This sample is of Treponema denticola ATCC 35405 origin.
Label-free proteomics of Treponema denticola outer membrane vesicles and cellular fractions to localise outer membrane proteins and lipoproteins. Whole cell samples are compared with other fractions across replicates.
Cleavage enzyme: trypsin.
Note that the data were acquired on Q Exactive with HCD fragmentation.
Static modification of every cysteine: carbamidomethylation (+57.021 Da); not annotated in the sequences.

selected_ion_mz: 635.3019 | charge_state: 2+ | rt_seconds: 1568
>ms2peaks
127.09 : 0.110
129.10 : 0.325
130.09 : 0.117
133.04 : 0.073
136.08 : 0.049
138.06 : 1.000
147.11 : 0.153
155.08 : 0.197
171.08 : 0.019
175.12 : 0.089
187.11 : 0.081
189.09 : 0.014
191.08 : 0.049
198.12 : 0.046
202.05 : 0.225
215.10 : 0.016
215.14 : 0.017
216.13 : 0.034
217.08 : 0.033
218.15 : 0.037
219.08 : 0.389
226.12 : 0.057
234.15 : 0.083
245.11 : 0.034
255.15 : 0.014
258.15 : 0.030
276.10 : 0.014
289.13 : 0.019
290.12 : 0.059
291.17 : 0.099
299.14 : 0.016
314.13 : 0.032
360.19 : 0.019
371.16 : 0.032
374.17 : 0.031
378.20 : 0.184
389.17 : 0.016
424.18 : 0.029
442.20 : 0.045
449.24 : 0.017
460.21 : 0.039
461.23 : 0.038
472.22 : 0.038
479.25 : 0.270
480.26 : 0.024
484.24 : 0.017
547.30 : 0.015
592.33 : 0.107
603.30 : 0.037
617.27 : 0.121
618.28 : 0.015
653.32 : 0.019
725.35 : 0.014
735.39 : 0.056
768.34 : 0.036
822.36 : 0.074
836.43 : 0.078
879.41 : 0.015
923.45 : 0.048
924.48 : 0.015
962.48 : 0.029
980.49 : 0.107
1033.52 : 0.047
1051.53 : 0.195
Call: AM[+15.9949]AGSTE[+14.0157]ITSGSK (90%)
Mods: oxidation on M2 and methylation on E7
Formula: C50H88N14O22S
Error: -2.0 ppm
Intensity explained: 53%
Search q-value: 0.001
From protein: Surface antigen, putative (TDE_2735, Q73J41)
Protein positions: 59-71
Taxon: Treponema denticola
Neutral mass: 1268.589 Da
Residues the ladder does not order: A1-M2, G4-S5
Peak identities: 129.10 is y1-H2O, 130.09 is y1-NH3, 147.11 is y1, 155.08 is b2-CH4SO, 171.08 is int ST-H2O, 189.09 is int ST, 191.08 is a2, 215.14 is int IT, 216.13 is y2-H2O, 219.08 is b2, 226.12 is b3-CH4SO, 234.15 is y2, 245.11 is int TE[+14.0157], 276.10 is int M[+15.9949]AG, 290.12 is b3, 291.17 is y3, 360.19 is y4-H2O, 378.20 is y4, 389.17 is int GSTE[+14.0157], 461.23 is y5-H2O, 479.25 is y5, 592.33 is y6, 603.30 is prec-CH4SO^2+, 735.39 is y7, 836.43 is y8, 962.48 is y10-H2O, 980.49 is y10, 1033.52 is y11-H2O, 1051.53 is y11